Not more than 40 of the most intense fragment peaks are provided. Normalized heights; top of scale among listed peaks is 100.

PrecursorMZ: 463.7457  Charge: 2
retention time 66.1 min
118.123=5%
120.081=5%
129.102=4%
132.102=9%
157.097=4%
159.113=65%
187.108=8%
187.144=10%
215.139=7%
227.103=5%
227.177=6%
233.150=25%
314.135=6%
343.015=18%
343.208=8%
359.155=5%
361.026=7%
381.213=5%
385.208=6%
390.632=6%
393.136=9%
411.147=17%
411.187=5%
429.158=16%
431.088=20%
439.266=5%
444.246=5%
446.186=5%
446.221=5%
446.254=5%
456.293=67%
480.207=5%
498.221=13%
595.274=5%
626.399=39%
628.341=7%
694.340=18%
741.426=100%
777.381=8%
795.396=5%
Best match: SPEPSPVTL, near certain, 99%
Modifications: none
Share of listed intensity explained: 19%
Backbone bonds with an ion: 6 of 8
Protein's organism: Homo sapiens
Observed mass: 925.477 Da
Annotation: 132.10 = y_1 | 233.15 = y_2 | 314.14 = b_3 | 411.19 = b_4 | 498.22 = b_5 | 595.27 = b_6 | 694.34 = b_7 | 795.40 = b_8 | 215.14 = y_2-H2O | 480.21 = b_5-H2O | 777.38 = b_8-H2O | 157.10 = a_2

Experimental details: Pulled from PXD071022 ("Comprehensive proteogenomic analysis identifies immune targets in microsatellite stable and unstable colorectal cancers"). Species of origin: Homo sapiens. The sample: material: primary tumor tissue (rectum); clinical group: rectum adenocarcinoma; extract: HLA class I peptides (W6/32 immunoprecipitation). Enzyme: none (no digestion step). Spectrometer: Orbitrap Ascend.